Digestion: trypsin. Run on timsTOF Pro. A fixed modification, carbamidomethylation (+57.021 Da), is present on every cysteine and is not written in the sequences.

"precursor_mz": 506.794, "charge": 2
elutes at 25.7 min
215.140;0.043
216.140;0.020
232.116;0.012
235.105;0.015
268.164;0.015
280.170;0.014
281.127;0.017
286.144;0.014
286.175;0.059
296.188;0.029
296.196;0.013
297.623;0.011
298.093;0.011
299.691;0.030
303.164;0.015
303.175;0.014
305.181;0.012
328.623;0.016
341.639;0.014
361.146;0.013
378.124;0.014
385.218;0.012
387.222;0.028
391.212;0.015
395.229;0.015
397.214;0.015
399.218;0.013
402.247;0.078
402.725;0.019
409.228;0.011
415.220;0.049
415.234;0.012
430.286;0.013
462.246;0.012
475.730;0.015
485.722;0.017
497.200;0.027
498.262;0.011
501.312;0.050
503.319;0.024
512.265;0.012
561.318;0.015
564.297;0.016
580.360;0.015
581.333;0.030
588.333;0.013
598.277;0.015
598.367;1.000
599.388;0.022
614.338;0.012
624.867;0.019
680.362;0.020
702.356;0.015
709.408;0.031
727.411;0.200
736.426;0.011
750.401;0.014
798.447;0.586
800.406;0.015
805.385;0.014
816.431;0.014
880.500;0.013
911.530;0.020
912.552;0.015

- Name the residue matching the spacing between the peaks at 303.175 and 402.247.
  The residue matching the gap of 99.072 is valine (V), residue mass 99.068.

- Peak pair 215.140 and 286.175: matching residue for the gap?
  Measured gap 71.035 versus residue mass 71.037: a match to alanine (A).

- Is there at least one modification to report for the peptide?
  No, there is none to report.

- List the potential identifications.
  TLAEPVVAGR - 0.99

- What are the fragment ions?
  598.367 -> y6 | 798.447 -> y8 | 727.411 -> y7 | 402.247 -> y4 | 286.175 -> b3 | 501.312 -> y5 | 415.220 -> b4 | 215.140 -> b2 | 709.408 -> y7-H2O | 299.691 -> y6^2 | 581.333 -> y6-NH3 | 387.222 -> a4 | 911.530 -> y9 | 268.164 -> b3-H2O | 391.212 -> y8-NH3^2 | 397.214 -> b4-H2O | 303.175 -> y3 | 296.196 -> int PVV | 385.218 -> y4-NH3 | 512.265 -> b5

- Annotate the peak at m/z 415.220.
  The ion at m/z 415.220 is b4, corresponding to the first 4 residues (TLAE), charge 1+.

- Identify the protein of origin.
  Molybdopterin molybdenumtransferase (CCNA_03315, A0A0H3CCZ0), residues 42 to 51.

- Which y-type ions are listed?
  y3, y4, y5, y6, y7, y8 and y9.

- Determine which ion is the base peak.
  m/z 598.367 is due to y6, that is, the last 6 residues (PVVAGR), charge 1+.